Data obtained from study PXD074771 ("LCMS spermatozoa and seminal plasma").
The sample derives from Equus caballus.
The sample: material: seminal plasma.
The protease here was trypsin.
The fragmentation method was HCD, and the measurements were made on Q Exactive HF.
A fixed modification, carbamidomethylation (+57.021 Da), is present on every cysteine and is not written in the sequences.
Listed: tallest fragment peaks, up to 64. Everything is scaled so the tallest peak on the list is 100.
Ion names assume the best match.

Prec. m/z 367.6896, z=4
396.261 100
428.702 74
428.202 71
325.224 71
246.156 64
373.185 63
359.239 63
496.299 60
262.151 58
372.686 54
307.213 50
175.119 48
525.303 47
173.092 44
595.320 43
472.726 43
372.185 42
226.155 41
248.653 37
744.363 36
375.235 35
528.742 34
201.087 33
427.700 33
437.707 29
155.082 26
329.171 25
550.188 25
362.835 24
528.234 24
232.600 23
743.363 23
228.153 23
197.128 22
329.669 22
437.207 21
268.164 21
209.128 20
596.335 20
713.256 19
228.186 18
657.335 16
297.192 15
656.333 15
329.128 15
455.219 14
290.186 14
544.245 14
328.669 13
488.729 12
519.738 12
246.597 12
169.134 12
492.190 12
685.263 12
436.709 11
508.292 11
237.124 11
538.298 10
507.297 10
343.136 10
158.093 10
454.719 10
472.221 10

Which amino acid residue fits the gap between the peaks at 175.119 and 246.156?
Observed 71.037, residue mass 71.037, matched to alanine (A).

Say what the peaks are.
b4+ at 396.261, b3+ at 325.224, y2+ at 246.156, y3+ at 359.239, y4+ at 496.299, b3-H2O+ at 307.213, y1+ at 175.119, b5+ at 525.303, internal AE-CO at 173.092, y6++ at 372.185, b2+ at 226.155, y4++ at 248.653, internal AE at 201.087, y7-H2O++ at 427.700, y9-NH3++ at 528.234, y6+ at 743.363, internal PV at 197.128, internal PVA at 268.164, b2-NH3+ at 209.128, b6+ at 596.335, y5+ at 656.333, y5++ at 328.669, internal PV-CO at 169.134, y7++ at 436.709, b5-H2O+ at 507.297, y1-NH3+ at 158.093, y8++ at 472.221

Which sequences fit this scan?
KPVAEAESCHLAR
Reliability: confident, 99%

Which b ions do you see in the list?
b2, b3, b4, b5 and b6.

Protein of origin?
Lactotransferrin (LTF, O77811), residues 585 to 597.